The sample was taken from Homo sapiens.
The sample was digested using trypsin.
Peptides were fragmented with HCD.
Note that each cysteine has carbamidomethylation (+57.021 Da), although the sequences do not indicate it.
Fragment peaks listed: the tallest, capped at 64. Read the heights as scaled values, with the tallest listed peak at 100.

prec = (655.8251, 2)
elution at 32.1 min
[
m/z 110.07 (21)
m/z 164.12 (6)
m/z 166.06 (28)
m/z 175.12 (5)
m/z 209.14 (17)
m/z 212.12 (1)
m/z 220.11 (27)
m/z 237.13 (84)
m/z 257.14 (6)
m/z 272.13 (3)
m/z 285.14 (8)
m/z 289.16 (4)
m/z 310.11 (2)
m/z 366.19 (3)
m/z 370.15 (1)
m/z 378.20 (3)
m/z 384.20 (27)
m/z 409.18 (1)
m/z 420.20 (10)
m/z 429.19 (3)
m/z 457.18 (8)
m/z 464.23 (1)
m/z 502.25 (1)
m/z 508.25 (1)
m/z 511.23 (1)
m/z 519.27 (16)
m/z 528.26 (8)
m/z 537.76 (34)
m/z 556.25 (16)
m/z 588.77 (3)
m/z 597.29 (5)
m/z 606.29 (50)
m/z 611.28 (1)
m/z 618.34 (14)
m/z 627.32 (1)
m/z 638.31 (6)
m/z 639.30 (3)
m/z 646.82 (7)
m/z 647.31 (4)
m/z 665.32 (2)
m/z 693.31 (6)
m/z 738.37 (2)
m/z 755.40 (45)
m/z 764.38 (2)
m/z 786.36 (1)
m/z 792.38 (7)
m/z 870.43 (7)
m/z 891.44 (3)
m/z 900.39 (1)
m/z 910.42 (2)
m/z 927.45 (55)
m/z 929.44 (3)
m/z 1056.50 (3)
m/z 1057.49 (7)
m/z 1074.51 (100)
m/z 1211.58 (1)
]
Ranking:
  VHFGN(deam)HVVMNR - confident, 99%
Chemical formula: C57H87N19O15S
Calculated mass: 1309.6350 Da
Precursor mass error: +0.5 ppm
Source protein: Galactoside-binding soluble lectin 13 (LGALS13, Q9UHV8)
Position in protein: 56-66
Order not fixed by the main ion series: none
Peak annotations:
Imm-H: 110.07
y1+: 175.12
a2+: 209.14
b2+: 237.13
int. HF-CO: 257.14
y2-NH3+: 272.13
int. HF: 285.14
y2+: 289.16
int. GN(deam)H: 310.11
b3-H2O+: 366.19
y6++: 378.20
b3+: 384.20
int. GN(deam)HV: 409.18
y3+: 420.20
int. HFGN(deam): 457.18
y8++: 464.23
y4-NH3+: 502.25
y4+: 519.27
a5+: 528.26
y9++: 537.76
b5+: 556.25
y10++: 606.29
y5+: 618.34
p-H2O++: 646.82
p-NH3++: 647.31
a6+: 665.32
b6+: 693.31
y6-NH3+: 738.37
y6+: 755.40
a7+: 764.38
b7+: 792.38
y7+: 870.43
b8+: 891.44
y8-NH3+: 910.42
y8+: 927.45
y9-NH3+: 1057.49
y9+: 1074.51
y10+: 1211.58